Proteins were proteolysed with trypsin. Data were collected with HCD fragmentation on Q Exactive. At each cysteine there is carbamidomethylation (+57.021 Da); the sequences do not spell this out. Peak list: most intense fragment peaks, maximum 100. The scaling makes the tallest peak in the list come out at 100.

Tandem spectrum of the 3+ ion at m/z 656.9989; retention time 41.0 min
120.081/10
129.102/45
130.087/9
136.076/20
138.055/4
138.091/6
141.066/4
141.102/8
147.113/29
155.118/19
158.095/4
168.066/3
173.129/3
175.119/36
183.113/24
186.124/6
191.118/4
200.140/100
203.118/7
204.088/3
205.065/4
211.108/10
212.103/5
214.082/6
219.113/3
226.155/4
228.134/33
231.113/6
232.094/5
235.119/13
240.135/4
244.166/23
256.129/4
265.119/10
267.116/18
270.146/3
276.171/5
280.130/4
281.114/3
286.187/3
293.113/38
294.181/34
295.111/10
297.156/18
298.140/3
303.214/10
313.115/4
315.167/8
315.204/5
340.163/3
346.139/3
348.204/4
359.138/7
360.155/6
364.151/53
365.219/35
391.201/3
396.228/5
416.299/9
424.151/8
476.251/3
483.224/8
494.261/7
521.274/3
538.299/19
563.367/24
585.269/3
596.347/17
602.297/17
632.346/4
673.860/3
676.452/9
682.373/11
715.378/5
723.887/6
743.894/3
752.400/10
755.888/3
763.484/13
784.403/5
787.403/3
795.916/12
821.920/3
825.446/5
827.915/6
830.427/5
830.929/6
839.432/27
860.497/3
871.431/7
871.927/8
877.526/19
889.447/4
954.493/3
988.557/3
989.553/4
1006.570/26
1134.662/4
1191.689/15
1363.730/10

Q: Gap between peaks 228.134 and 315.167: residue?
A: Gap of 87.033 observed, consistent with residue mass 87.032 for serine (S).

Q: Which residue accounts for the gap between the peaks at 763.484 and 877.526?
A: The difference is 114.042, which corresponds to asparagine (N), residue mass 114.043.

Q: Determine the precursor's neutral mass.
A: Computed: 1967.975 Da. Method: (m/z − 1.00728) × 3.

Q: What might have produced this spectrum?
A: NLSSGM[Oxidation]GDGKENSIFLKR
Assignment confidence: very high

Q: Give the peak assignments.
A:
y1 +R 175.12
y2 +K 303.21
y3 +L 416.30
y4 +F 563.37
y5 +I 676.45
y6 +S 763.48
y7 +N 877.53
y8 +E 1006.57
y9 +K 1134.66
y10 +G 1191.69
y10++ 596.35
y12 +GD 1363.73
y12++ 682.37
y13++ +M[Oxidation] 755.89
y14++ +G 784.40
y15++ +S 827.92
y16++ +S 871.43
b2 +NL 228.13
b3 +S 315.17
y1-NH3 158.10
y2-NH3 286.19
y7-NH3 860.50
y8-H2O 988.56
y12-NH3++ 673.86
y13-CH4SO++ 723.89
y14-CH4SO++ 752.40
y15-CH4SO++ 795.92
y16-CH4SO++ 839.43
b2-NH3 211.11
b3-H2O 297.16
b3-NH3 298.14
a2 200.14
SSG-H2O internal 214.08
SSG internal 232.09
immonium F 120.08
y16++ isotope 871.93
y8-H2O isotope 989.55

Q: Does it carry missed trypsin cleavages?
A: Number missed: 2, directly after K10 and K17.

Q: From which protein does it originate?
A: Lipoprotein (TDE_2211, Q73KK7), residues 89 to 106.